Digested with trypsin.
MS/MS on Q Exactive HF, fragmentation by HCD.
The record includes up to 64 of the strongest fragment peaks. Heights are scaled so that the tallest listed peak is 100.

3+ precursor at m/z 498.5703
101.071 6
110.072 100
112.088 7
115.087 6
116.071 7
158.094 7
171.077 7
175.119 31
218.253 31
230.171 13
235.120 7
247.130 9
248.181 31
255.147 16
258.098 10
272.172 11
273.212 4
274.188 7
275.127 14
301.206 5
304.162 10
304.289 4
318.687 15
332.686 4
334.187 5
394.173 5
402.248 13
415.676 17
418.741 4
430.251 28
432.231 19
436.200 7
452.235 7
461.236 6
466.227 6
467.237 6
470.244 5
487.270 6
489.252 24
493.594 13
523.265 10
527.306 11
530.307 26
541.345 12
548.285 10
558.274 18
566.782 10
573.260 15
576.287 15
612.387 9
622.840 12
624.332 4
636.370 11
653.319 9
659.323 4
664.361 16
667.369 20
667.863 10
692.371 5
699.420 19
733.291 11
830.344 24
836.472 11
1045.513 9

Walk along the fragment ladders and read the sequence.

Precursor (3+) at m/z 498.5703: neutral mass 1492.689 Da.

Take water plus a proton (19.018) as the start and read the y series from the C-terminus:
y1 175.119: +156.101 = R
y3 436.200: +261.081 = a gap consistent with C(+57.02) + T, or M(+15.99) + N
y4 573.260: +137.060 = H
y5 733.291: +160.031 = C(+57.02)
y6 830.344: +97.053 = P
MH+ - last y ion: 663.35 = a gap, not read here

The b-ion series, read from the N-terminus, with a start of 1.007 (one proton):
b1 301.206: +300.199 = A with the terminal +229.16
b2 430.251: +129.045 = E
b3 527.306: +97.055 = P
b4 664.361: +137.055 = H

Sequence with mass gaps: [TMT6plex]-AEPHPC[Carbamidomethyl]H{261.081}R.

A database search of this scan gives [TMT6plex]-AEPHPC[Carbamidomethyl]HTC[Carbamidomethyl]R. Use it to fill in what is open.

Gap 261.081 -> TC[Carbamidomethyl] (261.078)
The peptide's calculated mass is 1492.687 Da.

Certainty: near certain, 99%
Explained peaks: immonium H at 110.072; immonium R-NH3 at 112.088; y1-NH3 at 158.094; y1 at 175.119; tag ion at 230.171; a1 at 273.212; b1 at 301.206; b4++ at 332.686; y6++ at 415.676; b2 at 430.251; y3 at 436.200; b3 at 527.306; y4 at 573.260; a4 at 636.370; b4 at 664.361; y5 at 733.291; y6 at 830.344